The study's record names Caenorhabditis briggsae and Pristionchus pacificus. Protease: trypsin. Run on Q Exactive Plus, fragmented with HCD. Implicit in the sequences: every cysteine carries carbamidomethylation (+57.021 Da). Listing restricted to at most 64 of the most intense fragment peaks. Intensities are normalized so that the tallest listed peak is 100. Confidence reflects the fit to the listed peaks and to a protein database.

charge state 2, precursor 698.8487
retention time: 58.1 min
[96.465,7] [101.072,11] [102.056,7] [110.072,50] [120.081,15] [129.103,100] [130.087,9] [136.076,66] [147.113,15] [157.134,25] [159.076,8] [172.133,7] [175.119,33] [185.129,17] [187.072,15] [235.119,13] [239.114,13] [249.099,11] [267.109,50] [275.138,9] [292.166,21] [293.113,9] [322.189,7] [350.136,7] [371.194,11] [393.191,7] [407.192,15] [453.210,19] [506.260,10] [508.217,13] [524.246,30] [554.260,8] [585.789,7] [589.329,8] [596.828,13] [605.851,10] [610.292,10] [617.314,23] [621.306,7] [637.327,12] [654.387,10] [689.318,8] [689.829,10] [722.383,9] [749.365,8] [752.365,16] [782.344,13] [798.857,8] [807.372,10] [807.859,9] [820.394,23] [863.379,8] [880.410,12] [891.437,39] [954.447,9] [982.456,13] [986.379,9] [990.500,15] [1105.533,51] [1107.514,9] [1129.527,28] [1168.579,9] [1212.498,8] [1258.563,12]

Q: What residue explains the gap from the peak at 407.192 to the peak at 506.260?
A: For a gap of 99.068, the match is valine (V), with residue mass 99.068.

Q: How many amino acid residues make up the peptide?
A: It has 12 residues.

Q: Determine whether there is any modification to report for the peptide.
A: No reportable modification.

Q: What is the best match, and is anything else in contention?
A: YKDVAAQLDSMR (confidence 0.99)

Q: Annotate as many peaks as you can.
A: 101.072: immonium Q; 136.076: immonium Y; 175.119: y1; 275.138: b2-17; 292.166: b2; 393.191: y3; 407.192: b3; 506.260: b4; 508.217: y4; 617.314: y11^2; 621.306: y5; 749.365: y6; 820.394: y7; 891.437: y8; 990.500: y9; 1105.533: y10

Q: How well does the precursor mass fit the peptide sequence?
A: The calculated m/z comes out at 698.8481, for an error of +0.9 ppm.

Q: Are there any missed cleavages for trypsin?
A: 1 skipped, after K2.

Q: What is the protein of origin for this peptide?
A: Lam-3 (WBGene00109058, A0A2A6BM23, Pristionchus pacificus), residues 1585 to 1596.

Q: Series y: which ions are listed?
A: y1, y3, y4, y5, y6, y7, y8, y9, y10 and y11.